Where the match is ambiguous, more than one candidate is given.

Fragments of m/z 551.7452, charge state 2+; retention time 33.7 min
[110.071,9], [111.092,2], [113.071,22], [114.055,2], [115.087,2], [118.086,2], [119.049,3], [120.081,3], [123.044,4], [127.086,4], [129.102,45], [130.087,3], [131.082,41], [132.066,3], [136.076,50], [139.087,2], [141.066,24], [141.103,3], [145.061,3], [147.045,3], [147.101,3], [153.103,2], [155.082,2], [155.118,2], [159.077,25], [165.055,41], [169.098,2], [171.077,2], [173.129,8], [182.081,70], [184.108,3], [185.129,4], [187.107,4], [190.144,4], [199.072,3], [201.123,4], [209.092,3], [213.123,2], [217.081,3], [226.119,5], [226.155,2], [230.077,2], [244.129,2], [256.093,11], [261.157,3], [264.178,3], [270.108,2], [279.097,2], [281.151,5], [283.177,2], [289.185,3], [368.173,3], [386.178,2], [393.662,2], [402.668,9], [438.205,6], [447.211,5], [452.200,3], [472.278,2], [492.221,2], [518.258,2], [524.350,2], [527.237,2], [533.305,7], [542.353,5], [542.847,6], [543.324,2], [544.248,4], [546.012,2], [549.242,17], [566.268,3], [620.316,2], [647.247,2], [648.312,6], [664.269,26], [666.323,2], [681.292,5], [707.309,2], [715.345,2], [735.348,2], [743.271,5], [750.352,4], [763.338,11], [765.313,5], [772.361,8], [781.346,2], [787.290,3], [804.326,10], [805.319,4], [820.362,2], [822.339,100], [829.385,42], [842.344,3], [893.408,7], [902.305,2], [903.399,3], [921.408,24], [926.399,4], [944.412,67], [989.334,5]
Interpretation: GTDGGRYDVY
Est. probability: 0.99
Modified residues: none | Chemical formula: C47H67N13O18 | Monoisotopic mass: 1101.4727 Da | Precursor mass error: +2.8 ppm | Cleavages seen: 8 of 9 | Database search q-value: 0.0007 | Precursor neutral mass: 1101.476 Da | Order not shown by the fragments: G1-T2
Annotation: 182.08 y1; 281.15 y2; 715.35 y5; 772.36 y6; 829.39 y7; 944.41 y8; 159.08 b2; 544.25 b6; 707.31 b7; 822.34 b8; 921.41 b9; 926.40 y8-H2O; 141.07 b2-H2O; 256.09 b3-H2O; 804.33 b8-H2O; 805.32 b8-NH3; 402.67 b8-H2O^2; 903.40 b9-H2O; 452.20 b9-H2O^2; 131.08 a2; 893.41 a9; 199.07 internal TD-H2O; 217.08 internal TD; 230.08 internal DGG; 279.10 internal YD; 386.18 internal DGGR; 492.22 internal GRYD; 136.08 imm. Y

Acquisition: Material from Homo sapiens was analysed. Recorded for this sample: strain: BT245; material: cells; genotype: H3K27M knockout (mutant H3F3A allele disrupted); health: diffuse midline glioma, H3K27-altered; treatment: untreated; medium: tumour stem medium; extract: HLA class I immunoprecipitation (W6/32). There was no protease digestion in this experiment. The peptide ions were fragmented by HCD; the mass spectrometer was Orbitrap Exploris 480.